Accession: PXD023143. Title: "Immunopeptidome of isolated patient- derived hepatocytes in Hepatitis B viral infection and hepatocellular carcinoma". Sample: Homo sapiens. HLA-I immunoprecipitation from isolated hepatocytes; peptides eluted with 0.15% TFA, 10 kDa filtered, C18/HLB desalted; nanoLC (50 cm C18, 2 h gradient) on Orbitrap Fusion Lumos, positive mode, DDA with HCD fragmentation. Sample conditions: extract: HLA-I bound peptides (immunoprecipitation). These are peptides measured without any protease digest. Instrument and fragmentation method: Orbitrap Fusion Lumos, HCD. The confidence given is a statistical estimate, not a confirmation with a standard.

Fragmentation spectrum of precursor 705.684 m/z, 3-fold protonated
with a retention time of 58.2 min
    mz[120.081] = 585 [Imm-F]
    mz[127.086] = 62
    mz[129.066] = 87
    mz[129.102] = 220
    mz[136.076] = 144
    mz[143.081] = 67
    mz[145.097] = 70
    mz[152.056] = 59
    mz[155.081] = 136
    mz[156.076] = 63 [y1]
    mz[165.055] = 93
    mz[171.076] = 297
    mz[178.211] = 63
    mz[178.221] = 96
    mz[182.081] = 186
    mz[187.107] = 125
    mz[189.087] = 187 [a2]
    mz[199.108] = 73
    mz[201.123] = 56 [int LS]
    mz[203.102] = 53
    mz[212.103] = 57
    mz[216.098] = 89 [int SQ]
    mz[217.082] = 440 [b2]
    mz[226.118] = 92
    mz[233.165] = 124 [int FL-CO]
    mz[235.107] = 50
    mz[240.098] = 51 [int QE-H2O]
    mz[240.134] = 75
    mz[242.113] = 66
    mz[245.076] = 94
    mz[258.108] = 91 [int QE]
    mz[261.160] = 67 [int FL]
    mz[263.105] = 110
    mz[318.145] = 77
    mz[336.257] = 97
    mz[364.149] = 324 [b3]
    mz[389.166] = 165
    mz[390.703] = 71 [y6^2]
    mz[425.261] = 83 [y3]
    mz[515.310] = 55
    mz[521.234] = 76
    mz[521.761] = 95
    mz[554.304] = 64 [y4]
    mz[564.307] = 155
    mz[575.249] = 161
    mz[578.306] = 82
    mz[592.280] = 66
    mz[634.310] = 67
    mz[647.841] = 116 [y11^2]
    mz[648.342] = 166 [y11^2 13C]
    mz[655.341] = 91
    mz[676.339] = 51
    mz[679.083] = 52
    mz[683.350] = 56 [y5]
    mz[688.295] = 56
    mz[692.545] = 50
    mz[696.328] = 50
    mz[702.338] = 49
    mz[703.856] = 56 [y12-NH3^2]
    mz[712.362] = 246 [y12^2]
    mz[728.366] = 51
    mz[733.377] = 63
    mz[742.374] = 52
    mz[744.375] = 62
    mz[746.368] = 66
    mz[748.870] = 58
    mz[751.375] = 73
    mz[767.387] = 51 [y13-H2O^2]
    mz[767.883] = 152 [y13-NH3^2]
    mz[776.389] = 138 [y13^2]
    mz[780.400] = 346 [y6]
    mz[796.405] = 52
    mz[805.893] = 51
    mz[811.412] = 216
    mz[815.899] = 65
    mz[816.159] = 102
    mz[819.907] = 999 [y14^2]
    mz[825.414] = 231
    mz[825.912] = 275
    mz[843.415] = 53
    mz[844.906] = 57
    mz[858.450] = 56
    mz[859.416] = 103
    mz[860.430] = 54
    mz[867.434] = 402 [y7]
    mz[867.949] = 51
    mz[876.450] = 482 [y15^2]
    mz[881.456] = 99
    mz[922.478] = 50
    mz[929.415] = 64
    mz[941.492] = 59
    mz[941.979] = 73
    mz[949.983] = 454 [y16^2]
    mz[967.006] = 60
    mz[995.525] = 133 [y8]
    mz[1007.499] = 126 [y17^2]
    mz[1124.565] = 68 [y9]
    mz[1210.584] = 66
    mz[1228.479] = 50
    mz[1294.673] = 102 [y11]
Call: TDFLSQEGLEKSPEEIRH, 0.99
Modifications: none
Calculated mass: 2114.0280 Da
Share of listed intensity explained: 51%
Bonds covered: 15 of 17
Species: Homo sapiens
Observed mass: 2114.030 Da
Order not fixed by the main ion series: G8-L9, I16-R17